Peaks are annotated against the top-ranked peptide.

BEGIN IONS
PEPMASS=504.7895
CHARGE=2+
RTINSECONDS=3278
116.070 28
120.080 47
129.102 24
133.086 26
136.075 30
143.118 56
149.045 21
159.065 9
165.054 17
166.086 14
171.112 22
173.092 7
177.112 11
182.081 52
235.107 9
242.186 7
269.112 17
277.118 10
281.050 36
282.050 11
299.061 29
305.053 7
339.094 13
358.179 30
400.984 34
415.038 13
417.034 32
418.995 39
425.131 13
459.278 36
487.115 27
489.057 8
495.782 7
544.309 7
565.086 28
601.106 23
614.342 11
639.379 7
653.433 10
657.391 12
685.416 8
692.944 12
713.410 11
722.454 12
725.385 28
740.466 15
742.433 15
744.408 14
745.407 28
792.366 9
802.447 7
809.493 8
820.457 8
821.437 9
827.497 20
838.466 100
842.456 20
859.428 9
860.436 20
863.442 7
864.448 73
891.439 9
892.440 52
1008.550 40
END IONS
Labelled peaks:
ion	m/z
y1 +Y	182.081
y2 +S	269.112
y6	725.385
y7 +I	838.466
b2 +AV	171.112
b6	653.433
b7 +S	740.466
b8 +S	827.497
y7-18	820.457
y7-17	821.437
b7-18	722.454
b8-18	809.493
a2	143.118
prec-18(2+)	495.782
immonium Y	136.075
Match: AVIKIQSSY (99%)
Monoisotopic mass: 1007.5651 Da; Intensity explained: 29%; Protein match: Abnormal spindle-like microcephaly-associated protein (ASPM, Q8IZT6); Location: 2314-2322; Taxon: Homo sapiens

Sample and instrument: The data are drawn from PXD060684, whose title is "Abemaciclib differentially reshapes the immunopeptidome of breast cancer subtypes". Species of origin: Homo sapiens. Conditions of this sample: strain: CAMA-1; material: cell line; health: breast adenocarcinoma (HR+); treatment: abemaciclib. Undigested sample; no protease applied. MS instrument: LTQ FT.